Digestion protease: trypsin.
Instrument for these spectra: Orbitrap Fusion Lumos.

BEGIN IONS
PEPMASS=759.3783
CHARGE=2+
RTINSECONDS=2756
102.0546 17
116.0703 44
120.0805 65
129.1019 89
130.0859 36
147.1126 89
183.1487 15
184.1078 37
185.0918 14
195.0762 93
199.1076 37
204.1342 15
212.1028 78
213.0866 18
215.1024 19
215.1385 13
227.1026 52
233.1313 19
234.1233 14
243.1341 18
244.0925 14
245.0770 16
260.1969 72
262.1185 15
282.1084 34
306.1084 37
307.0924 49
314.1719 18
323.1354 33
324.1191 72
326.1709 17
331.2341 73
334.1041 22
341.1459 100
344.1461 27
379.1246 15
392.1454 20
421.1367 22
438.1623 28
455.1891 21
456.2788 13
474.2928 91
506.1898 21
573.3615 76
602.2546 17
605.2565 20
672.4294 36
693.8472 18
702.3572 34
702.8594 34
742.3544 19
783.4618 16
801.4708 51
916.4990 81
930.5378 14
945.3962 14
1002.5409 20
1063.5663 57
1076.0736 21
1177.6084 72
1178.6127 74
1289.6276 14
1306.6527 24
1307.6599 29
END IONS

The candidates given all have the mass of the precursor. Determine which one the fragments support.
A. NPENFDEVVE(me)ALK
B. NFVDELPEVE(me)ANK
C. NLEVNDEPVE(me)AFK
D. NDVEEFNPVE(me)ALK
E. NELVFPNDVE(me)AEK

Option: A; peptide: NPENFDEVVE(me)ALK.

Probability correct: 90%
Annotated peaks: 341.15 (b3+), 195.08 (b2-NH3+), 474.29 (y4+), 147.11 (y1+), 129.10 (y1-H2O+), 916.50 (y8+), 212.10 (b2+), 573.36 (y5+), 1178.61 (y10+ iso1), 331.23 (y3+), 1177.61 (y10+), 260.20 (y2+), 324.12 (b3-NH3+), 120.08 (Imm-F), 1063.57 (y9+), 227.10 (internal-PE), 801.47 (y7+), 184.11 (a2+), 199.11 (internal-PE-CO), 672.43 (y6+), 130.09 (y1-NH3+), 702.86 (y12++ iso1), 702.36 (y12++), 323.14 (b3-H2O+), 1307.66 (y11+ iso1), 438.16 (b4-NH3+), 344.15 (internal-DEV), 1306.65 (y11+), 455.19 (b4+), 506.19 (internal-ENFD), 392.15 (internal-FDE), 215.10 (internal-E(me)A), 693.85 (y12-NH3++), 243.13 (internal-VE(me)), 314.17 (internal-VE(me)A), 102.05 (Imm-E), 602.25 (b5+), 783.46 (y7-H2O+), 245.08 (internal-DE), 262.12 (internal-NF), 244.09 (internal-EN), 234.12 (internal-NF-CO), 1289.63 (y11-NH3+), 945.40 (b8+), 215.14 (internal-VE(me)-CO), 456.28 (y4-H2O+)